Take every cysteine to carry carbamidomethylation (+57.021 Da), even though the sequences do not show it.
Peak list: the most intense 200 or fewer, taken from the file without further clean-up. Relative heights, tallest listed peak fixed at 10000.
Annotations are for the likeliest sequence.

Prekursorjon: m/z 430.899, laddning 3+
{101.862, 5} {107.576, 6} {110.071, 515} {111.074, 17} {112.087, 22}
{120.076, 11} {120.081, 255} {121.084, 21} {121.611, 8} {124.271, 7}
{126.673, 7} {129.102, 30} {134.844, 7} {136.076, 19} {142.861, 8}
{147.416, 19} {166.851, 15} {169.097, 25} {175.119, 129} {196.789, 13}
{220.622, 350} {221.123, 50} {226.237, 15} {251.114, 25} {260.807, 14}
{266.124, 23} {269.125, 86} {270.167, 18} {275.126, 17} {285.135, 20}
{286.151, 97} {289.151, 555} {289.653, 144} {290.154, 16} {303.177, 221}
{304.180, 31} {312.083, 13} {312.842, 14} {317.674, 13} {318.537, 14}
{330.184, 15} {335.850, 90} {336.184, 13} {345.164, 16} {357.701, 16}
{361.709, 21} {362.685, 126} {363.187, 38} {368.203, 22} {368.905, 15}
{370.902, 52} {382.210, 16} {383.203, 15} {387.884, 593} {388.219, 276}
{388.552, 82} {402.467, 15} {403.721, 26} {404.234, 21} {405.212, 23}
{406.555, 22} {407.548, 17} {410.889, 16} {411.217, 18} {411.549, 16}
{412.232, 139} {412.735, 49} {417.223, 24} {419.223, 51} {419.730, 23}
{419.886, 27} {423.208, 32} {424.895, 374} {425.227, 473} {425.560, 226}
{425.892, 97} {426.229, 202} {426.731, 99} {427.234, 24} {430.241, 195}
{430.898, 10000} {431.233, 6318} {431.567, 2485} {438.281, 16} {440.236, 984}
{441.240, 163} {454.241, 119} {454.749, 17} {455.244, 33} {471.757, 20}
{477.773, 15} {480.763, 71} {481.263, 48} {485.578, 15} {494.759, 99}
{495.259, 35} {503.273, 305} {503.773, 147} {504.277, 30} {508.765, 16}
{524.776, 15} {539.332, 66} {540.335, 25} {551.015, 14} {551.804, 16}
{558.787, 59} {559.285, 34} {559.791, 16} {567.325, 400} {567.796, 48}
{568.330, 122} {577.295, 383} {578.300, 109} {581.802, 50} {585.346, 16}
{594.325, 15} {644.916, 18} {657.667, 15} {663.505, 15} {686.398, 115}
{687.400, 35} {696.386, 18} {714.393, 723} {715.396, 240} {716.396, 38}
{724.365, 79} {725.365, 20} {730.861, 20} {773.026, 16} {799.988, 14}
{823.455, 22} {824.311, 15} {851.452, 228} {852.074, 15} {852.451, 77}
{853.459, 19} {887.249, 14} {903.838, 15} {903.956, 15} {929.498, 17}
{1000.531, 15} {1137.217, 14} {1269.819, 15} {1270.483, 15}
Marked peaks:
430.898 p 3+
431.233 p 3+ 13C
431.567 p 3+ 13C2
440.236 y3
714.393 b6
387.884 y9 3+
289.151 y4 2+
110.071 immonium H
425.227 p-NH3 3+
567.325 b5
577.295 y4
424.895 p-H2O 3+
220.622 y3 2+
503.273 y8 2+
388.219 y9 3+ 13C
120.081 immonium F
715.396 b6 13C
851.452 b7
425.560 p-NH3 3+ 13C
303.177 y2
441.240 y3 13C
503.773 y8 2+ 13C
289.653 y4 2+ 13C
175.119 y1
362.685 y5 2+
568.330 b5 13C
454.241 b4
686.398 a6
578.300 y4 13C
494.759 b8 2+
425.892 p-NH3 3+ 13C2
286.151 b2
335.850 y8 3+
269.125 b2-NH3
388.552 y9 3+ 13C2
724.365 y5
852.451 b7 13C
539.332 a5
558.787 b9 2+
419.223 y6 2+
221.123 y3 2+ 13C
363.187 y5 2+ 13C
716.396 b6 13C2
495.259 b8 2+ 13C
687.400 a6 13C
559.285 y4-H2O
455.244 b4 13C
423.208 y3-NH3
304.180 y2 13C
504.277 y8 2+ 13C2
540.335 a5 13C
169.097 internal PA
417.223 b7-H2O 2+
266.124 internal HQ
823.455 a7
112.087 immonium R-NH3
121.084 immonium F 13C
285.135 internal FH
725.365 y5 13C
853.459 b7 13C2
696.386 b6-H2O
454.749 y7 2+
275.126 internal HH
111.074 immonium H 13C
438.281 internal RPAL
290.154 y4 2+ 13C2
357.701 b6 2+
383.203 b3
336.184 y8 3+ 13C
Rank 1: ERPALFHHQR - 99%
PTMs: none
Monoisotopic mass: 1289.6741 Da
Precursor neutral mass: 1289.675 Da

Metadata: Sample details: run type: standard. Note that fragmentation was by HCD. Source: synthetic peptides.